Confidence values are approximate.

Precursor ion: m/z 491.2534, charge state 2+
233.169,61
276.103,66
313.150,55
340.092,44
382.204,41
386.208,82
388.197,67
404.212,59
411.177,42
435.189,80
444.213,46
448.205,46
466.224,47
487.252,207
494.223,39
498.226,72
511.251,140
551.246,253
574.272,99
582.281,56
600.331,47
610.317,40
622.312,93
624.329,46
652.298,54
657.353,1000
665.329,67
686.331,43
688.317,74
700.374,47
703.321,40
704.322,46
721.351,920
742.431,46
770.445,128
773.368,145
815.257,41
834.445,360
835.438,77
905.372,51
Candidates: {"FLGIM(ox)QEK": "fairly confident, 95%"}
Modified residues: oxidation on M5
Chemical formula: C44H72N10O13S
Error: -8.0 ppm
Matched intensity: 64%
Neutral mass: 980.492 Da
Marked peaks:
- y6-CH4SO, 657.353
- y6, 721.351
- y7, 834.445
- y4, 551.246
- y4-CH4SO, 487.252
- y7-CH4SO, 770.445
- y3-H2O, 386.208
- a2, 233.169
- y3, 404.212
- y5-CH4SO, 600.331
- y6-NH3, 704.322

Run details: Digestion of the proteins employed trypsin. The experiment used timsTOF Pro as its mass spectrometer.